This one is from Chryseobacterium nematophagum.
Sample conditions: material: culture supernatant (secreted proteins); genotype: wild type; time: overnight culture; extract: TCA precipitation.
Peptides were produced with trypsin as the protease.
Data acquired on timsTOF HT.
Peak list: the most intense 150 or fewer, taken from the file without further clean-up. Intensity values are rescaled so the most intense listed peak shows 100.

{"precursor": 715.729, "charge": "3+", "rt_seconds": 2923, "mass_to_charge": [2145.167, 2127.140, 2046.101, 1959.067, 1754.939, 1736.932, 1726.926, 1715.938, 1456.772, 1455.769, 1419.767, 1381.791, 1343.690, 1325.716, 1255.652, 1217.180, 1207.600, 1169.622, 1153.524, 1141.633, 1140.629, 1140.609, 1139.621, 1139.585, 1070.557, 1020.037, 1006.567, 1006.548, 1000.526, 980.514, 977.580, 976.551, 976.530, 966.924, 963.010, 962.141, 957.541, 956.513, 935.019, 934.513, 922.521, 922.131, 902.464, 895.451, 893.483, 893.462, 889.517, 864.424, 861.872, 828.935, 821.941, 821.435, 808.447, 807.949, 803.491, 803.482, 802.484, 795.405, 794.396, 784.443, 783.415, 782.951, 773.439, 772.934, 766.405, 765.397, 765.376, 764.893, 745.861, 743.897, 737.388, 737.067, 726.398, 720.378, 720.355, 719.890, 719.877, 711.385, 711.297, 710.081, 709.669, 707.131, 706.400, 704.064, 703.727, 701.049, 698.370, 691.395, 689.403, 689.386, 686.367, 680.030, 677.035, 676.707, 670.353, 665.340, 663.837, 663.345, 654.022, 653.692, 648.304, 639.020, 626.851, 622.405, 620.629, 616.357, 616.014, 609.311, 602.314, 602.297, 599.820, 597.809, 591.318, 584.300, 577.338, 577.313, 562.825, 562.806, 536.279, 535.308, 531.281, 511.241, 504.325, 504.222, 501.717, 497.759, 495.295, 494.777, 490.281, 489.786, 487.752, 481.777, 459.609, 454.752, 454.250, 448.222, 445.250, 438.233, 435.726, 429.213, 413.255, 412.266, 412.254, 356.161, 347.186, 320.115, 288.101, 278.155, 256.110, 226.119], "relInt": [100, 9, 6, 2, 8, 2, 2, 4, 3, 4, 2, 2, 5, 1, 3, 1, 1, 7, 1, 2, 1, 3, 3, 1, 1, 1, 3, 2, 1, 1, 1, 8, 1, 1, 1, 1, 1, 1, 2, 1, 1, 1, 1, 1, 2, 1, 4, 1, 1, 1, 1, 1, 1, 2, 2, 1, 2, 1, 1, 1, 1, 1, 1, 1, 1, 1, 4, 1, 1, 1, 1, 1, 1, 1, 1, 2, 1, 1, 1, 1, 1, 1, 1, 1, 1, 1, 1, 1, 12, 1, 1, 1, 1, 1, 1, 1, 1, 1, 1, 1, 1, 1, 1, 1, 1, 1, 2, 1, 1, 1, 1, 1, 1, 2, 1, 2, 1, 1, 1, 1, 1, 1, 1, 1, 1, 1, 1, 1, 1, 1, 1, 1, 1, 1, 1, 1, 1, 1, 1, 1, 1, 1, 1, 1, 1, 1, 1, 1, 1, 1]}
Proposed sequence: VSDKTAYKIYSSIGQLIMK, probability 0.99
Monoisotopic mass: 2144.1551 Da | Share of listed intensity explained: 65% | Bond coverage: 16 of 18 | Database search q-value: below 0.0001 | Observed mass: 2144.165 Da | Residues the ladder does not order: G14-Q15, M18-K19
Peak labels:
2145.167 → prec
689.403 → y6
976.551 → y9
1754.939 → b16
1169.622 → b10
2046.101 → y18
1343.690 → b12
765.376 → b7
1715.938 → y15
889.517 → y8
1139.621 → y10
802.484 → y7
1959.067 → y17
935.019 → b17 2+ iso1
1736.932 → b16-H2O
1141.633 → a10
719.890 → b13-H2O 2+
803.491 → y7 iso1
807.949 → y14 2+
1006.548 → b9
584.300 → b6-H2O
494.777 → b9-H2O 2+
654.022 → y17 3+ iso1
934.513 → b17 2+
653.692 → y17 3+
821.435 → b15 2+
504.325 → y4
893.462 → b8
531.281 → b5
808.447 → y14 2+ iso1
737.388 → a7
922.521 → y16 2+
412.254 → int(IGQL)
1140.629 → y10 iso1
602.314 → b6
663.837 → b12-NH3 2+
438.233 → b8-H2O 2+
663.345 → b12-H2O 2+
803.482 → y7 iso1
278.155 → y2
626.851 → y11 2+
821.941 → b15 2+ iso1